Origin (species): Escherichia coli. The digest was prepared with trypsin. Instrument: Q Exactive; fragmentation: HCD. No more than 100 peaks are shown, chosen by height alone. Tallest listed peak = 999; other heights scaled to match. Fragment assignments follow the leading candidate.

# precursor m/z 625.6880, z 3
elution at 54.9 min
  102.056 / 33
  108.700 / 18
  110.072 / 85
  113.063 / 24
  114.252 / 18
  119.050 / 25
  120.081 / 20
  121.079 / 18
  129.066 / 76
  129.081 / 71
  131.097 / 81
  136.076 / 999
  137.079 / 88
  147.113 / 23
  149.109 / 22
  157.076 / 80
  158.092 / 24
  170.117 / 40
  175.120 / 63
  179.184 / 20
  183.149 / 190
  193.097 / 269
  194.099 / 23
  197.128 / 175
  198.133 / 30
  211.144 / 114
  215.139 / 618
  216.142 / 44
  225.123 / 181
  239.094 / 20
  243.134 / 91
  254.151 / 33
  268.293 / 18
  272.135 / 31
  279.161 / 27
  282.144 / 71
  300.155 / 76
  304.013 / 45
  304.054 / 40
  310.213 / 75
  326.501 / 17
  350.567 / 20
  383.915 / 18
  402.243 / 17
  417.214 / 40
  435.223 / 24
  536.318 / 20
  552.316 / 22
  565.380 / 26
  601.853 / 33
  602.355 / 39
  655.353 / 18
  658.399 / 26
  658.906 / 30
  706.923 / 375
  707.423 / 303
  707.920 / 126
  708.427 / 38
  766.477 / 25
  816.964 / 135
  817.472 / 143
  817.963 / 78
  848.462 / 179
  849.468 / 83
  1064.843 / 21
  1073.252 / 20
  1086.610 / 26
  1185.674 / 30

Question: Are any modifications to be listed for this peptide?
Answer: No, none to report.

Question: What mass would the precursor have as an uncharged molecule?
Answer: 1874.042 Da. Working: subtract the proton mass 1.00728 from the m/z, then multiply by 3.

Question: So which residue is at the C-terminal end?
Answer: That is arginine (R).

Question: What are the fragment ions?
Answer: 136.076 (imm Y), 215.139 (a2), 706.923 (y13^2+), 707.423 (y13^2+ 13C), 183.149 (int. PL-CO), 225.123 (b2-H2O), 848.462 (y8), 817.472 (y15^2+ 13C), 816.964 (y15^2+), 707.920 (y13^2+ 13C2), 211.144 (int. PL), 243.134 (b2), 137.079 (imm Y 13C), 849.468 (y8 13C), 300.155 (b3), 310.213 (int. PLV), 282.144 (b3-H2O), 175.120 (y1), 216.142 (a2 13C), 602.355 (y11^2+ 13C), 708.427 (y13^2+ 13C3), 102.056 (a1), 601.853 (y11^2+), 272.135 (y3-NH3), 1185.674 (y11-NH3), 658.906 (y12^2+ 13C), 1086.610 (y10-NH3), 565.380 (int. PLVVR), 658.399 (y12^2+), 158.092 (y1-NH3), 552.316 (y10^2+), 402.243 (y4)

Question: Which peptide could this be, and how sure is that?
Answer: EIGYPLVVRPSYVLGGR, 99%